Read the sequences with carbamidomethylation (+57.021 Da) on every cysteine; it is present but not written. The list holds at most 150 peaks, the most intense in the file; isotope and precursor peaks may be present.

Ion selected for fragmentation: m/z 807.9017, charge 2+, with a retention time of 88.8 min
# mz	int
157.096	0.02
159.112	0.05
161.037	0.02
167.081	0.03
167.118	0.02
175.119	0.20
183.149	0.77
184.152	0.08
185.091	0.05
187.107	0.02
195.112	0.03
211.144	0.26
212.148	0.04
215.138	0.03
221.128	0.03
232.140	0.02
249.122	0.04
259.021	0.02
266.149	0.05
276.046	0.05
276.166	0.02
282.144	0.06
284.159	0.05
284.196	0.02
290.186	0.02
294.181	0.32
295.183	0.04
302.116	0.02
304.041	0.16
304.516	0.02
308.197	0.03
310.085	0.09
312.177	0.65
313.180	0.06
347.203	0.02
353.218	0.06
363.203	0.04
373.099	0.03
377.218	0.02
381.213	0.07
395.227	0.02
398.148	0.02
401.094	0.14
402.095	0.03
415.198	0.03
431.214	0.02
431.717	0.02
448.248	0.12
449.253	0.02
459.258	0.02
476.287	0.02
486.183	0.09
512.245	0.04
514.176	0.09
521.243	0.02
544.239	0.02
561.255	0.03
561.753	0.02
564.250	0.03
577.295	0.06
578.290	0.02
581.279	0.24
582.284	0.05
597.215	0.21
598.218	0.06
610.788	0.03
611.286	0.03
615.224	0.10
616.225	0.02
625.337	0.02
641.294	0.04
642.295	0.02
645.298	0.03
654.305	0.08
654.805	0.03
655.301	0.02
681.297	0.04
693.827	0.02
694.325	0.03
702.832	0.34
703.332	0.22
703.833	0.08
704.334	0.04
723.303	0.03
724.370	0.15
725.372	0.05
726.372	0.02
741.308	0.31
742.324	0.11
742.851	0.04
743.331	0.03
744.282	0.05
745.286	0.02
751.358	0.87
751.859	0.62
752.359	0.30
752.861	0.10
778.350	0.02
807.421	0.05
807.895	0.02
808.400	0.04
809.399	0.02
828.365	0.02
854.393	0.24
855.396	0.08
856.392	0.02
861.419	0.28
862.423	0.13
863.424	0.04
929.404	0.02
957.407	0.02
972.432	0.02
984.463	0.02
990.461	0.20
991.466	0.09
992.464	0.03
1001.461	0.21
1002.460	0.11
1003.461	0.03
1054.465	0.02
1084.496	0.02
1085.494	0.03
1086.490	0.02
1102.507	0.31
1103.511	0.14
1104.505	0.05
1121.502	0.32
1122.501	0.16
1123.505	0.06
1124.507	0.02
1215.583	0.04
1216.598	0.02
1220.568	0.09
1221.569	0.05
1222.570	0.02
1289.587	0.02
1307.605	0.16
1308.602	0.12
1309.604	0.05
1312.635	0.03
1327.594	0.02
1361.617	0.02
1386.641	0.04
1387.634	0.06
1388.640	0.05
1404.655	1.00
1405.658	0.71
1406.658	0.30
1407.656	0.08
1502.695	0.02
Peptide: LPPSVMEHFETATR (almost certain)
Modified residues: none | Theoretical neutral mass: 1613.7872 Da | Mass error: +1.0 ppm | Observed mass: 1613.789 Da | Cleavage: one end was not made by the enzyme | Residues the ladder does not order: H8-F9
Ions assigned: 175.119 (y1 +R), 276.166 (y2 +T), 347.203 (y3 +A), 448.248 (y4 +T), 577.295 (y5 +E), 861.419 (y7 +HF), 431.214 (y7++), 990.461 (y8 +E), 1121.502 (y9 +M), 561.255 (y9++), 1220.568 (y10 +V), 610.788 (y10++), 1307.605 (y11 +S), 654.305 (y11++), 1404.655 (y12 +P), 702.832 (y12++), 751.358 (y13++ +P), 211.144 (b2 +LP), 308.197 (b3 +P), 395.227 (b4 +S), 625.337 (b6 +VM), 1289.587 (y11-H2O), 645.298 (y11-H2O++), 1386.641 (y12-H2O), 1387.634 (y12-NH3), 693.827 (y12-H2O++), 694.325 (y12-NH3++), 742.851 (y13-NH3++), 290.186 (b3-H2O), 377.218 (b4-H2O), 476.287 (b5-H2O), 183.149 (a2), 807.895 (prec++), 157.096 (int PS-CO), 159.112 (int SV-CO), 167.081 (int PS-H2O), 167.118 (int PP-CO), 185.091 (int PS), 187.107 (int SV), 195.112 (int PP), 266.149 (int PSV-H2O), 282.144 (int PPS), 284.159 (int PSV), 381.213 (int PPSV), 398.148 (int MEH), 415.198 (int PSVM), 544.239 (int PSVME), 641.294 (int PPSVME), 681.297 (int PSVMEH), 184.152 (a2 isotope), 212.148 (b2 isotope), 431.717 (y7++ isotope), 449.253 (y4 isotope), 561.753 (y9++ isotope), 611.286 (y10++ isotope), 642.295 (int PPSVME isotope), 654.805 (y11++ isotope), 655.301 (y11++ 2nd isotope), 703.332 (y12++ isotope), 703.833 (y12++ 2nd isotope), 704.334 (y12++ 3rd isotope), 751.859 (y13++ isotope), 752.359 (y13++ 2nd isotope), 752.861 (y13++ 3rd isotope), 862.423 (y7 isotope), 863.424 (y7 2nd isotope), 991.466 (y8 isotope), 992.464 (y8 2nd isotope), 1122.501 (y9 isotope), 1123.505 (y9 2nd isotope), 1124.507 (y9 3rd isotope), 1221.569 (y10 isotope), 1222.570 (y10 2nd isotope), 1308.602 (y11 isotope), 1309.604 (y11 2nd isotope), 1388.640 (y12-NH3 isotope), 1405.658 (y12 isotope), 1406.658 (y12 2nd isotope), 1407.656 (y12 3rd isotope)

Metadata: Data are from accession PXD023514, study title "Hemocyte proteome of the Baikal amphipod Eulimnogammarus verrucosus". The sample: organism: Eulimnogammarus verrucosus; material: hemocytes. Proteins were cut into peptides with trypsin. Instrument used: Q Exactive.